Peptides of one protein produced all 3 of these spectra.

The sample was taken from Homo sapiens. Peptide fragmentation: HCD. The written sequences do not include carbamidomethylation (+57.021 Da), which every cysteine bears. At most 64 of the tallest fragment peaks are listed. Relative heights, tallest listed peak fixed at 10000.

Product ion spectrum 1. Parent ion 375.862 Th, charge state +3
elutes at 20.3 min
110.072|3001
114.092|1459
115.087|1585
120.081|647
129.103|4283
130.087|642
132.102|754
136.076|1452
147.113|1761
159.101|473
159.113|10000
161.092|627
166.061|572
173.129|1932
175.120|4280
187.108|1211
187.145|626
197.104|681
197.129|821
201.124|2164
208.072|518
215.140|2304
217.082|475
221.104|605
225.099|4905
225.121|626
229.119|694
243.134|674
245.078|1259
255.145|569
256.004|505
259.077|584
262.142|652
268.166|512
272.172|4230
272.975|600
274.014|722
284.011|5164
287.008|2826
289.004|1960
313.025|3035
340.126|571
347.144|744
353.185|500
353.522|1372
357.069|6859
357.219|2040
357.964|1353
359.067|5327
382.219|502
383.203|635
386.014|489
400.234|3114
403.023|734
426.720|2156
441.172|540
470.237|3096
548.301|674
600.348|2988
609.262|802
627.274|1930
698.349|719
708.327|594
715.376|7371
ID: SVSHDTVQPR - very strong
Marked peaks:
  159.11 a2
  715.38 y6
  175.12 y1
  272.17 y2
  400.23 y3
  470.24 y8(2+)
  110.07 Imm-H
  600.35 y5
  426.72 y7(2+)
  627.27 b6
  187.11 b2
  609.26 b6-18
  698.35 y6-17
  383.20 y3-17
  708.33 b7-18
  340.13 int SHD
  255.15 y2-17
  441.17 int SHDT
  382.22 y3-18

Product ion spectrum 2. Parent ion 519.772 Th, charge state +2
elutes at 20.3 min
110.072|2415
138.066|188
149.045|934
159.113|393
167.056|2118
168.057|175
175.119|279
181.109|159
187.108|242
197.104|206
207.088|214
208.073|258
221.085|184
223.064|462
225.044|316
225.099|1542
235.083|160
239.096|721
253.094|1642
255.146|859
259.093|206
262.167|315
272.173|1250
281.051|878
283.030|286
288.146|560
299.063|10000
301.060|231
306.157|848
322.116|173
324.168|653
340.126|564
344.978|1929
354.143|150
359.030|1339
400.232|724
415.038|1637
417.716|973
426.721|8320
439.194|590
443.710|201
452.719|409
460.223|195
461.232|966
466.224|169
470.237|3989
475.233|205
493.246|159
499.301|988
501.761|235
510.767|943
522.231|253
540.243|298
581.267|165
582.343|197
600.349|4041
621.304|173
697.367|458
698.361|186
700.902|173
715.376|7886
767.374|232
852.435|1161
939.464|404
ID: VSHDTVQPR - very strong
Marked peaks:
  426.72 y7(2+)
  715.38 y6
  600.35 y5
  470.24 y8(2+)
  110.07 Imm-H
  253.09 int HD
  225.10 int SH
  272.17 y2
  852.44 y7
  499.30 y4
  417.72 y7-18(2+)
  461.23 y8-18(2+)
  510.77 prec-18(2+)
  255.15 y2-17
  306.16 b3-18
  400.23 y3
  324.17 b3
  439.19 b4
  340.13 int SHD
  697.37 y6-18
  939.46 y8
  159.11 a2
  540.24 b5
  175.12 y1
  522.23 b5-18
  187.11 b2
  767.37 b7
  207.09 int SH-18
  197.10 int SH-28
  582.34 y5-18
  322.12 int SHD-18
  621.30 b6-18
  354.14 int HDT

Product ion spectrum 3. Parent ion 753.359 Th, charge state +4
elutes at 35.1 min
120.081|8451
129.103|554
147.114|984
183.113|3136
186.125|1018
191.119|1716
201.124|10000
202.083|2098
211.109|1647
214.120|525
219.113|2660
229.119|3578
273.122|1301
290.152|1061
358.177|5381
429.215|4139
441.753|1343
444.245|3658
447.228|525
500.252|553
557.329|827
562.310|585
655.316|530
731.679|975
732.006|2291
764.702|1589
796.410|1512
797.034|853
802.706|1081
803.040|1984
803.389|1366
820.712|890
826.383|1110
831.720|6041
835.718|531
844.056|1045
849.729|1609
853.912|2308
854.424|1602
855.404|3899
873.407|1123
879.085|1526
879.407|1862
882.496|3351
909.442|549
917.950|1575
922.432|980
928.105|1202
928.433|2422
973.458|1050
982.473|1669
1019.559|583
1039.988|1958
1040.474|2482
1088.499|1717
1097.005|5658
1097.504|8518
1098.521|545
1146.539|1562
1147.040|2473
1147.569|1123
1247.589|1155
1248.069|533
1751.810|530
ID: EVFAASNVNDEQDDEAEKHPEVLPAEK - very strong
Marked peaks:
  201.12 a2
  1097.50 y19(2+) M+1
  120.08 Imm-F
  831.72 y22(3+)
  1097.01 y19(2+)
  358.18 b3-18
  429.22 b4-18
  855.40 y23(3+)
  444.25 y4
  229.12 b2
  882.50 y8
  219.11 int FA
  1147.04 y20(2+) M+1
  928.43 y25(3+) M+1
  853.91 y15(2+)
  202.08 int SN
  803.04 y21(3+) M+1
  1039.99 y18(2+)
  1088.50 y19-17(2+)
  191.12 int FA-28
  982.47 y17(2+)
  211.11 b2-18
  764.70 y20(3+)
  917.95 y16(2+)
  1146.54 y20(2+)
  879.09 y24(3+)
  796.41 y14(2+)
  441.75 y8(2+)
  273.12 int ASN
  928.11 y25(3+)
  802.71 y21(3+)
  290.15 int FAA
  973.46 y17-18(2+)
  186.13 int NV-28
  147.11 y1
  731.68 y19(3+)
  557.33 y5
  1019.56 y9
  129.10 y1-18
  500.25 b5-18
  909.44 y16-17(2+)
  655.32 y17(3+)
  447.23 b4
  214.12 int NV

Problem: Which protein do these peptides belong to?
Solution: RalBP1-associated Eps domain-containing protein 1 (REPS1, Q96D71).

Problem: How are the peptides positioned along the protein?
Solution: SVSHDTVQPR (143-152), VSHDTVQPR (144-152), EVFAASNVNDEQDDEAEKHPEVLPAEK (634-660).

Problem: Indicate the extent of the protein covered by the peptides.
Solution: Sequence coverage: 37/796 residues, 5%.